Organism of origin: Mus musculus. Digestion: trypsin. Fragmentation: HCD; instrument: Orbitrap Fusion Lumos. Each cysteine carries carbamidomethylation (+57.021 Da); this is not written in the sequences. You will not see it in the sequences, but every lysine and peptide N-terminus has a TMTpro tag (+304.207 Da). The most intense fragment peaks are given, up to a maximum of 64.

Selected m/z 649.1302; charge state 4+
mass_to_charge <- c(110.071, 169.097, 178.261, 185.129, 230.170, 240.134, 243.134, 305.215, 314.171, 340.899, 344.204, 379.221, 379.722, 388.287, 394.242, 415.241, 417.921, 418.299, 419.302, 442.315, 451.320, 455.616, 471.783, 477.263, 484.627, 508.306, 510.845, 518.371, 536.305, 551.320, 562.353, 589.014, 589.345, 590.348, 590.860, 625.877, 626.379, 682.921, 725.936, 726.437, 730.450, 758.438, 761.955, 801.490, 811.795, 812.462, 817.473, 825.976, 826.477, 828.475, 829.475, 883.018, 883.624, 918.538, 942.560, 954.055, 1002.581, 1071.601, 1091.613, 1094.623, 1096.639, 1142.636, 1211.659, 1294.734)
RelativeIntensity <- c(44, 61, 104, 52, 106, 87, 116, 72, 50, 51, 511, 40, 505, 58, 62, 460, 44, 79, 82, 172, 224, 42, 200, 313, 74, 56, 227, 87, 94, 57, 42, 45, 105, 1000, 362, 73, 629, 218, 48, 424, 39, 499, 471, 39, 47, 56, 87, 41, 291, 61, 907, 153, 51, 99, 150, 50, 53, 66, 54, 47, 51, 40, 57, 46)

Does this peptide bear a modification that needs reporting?
Modifications to report: none.

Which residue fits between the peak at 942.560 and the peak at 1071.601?
Delta = 129.041; match: glutamate (E) (residue mass 129.043).

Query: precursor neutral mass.
First m/z − 1.00728, then × 4: 2592.492 Da.

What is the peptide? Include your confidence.
GDLPAALEASIACHKK, very strong, 99%

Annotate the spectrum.
110.07 imm H; 169.10 internal PA; 185.13 internal AL; 240.13 internal PAA; 243.13 internal LE; 305.22 tag ion; 314.17 internal ALE; 340.90 y3+++; 394.24 y4+++; 417.92 y5+++; 442.32 y2++; 451.32 y1; 455.62 y6+++; 477.26 b2; 484.63 y7+++; 508.31 y8+++; 510.85 y3++; 551.32 y9+++; 562.35 a3; 589.01 y10+++; 590.35 b3; 590.86 y4++; 626.38 y5++; 682.92 y6++; 726.44 y7++; 758.44 b5; 761.96 y8++; 817.47 y9-H2O++; 826.48 y9++; 829.48 b6; 883.02 y10++; 883.62 y2; 918.54 y11++; 942.56 b7; 954.06 y12++; 1002.58 y13++; 1071.60 b8; 1142.64 b9; 1211.66 b10-H2O

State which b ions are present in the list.
b2, b3, b5, b6, b7, b8 and b9.

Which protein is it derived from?
Leucine-rich PPR motif-containing protein, mitochondrial (Lrpprc, Q6PB66), residues 835 to 850.

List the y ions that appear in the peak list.
y1, y2, y3, y4, y5, y6, y7, y8, y9, y10, y11, y12 and y13.

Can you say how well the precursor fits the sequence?
+1.5 ppm, based on a calculated m/z of 649.1293.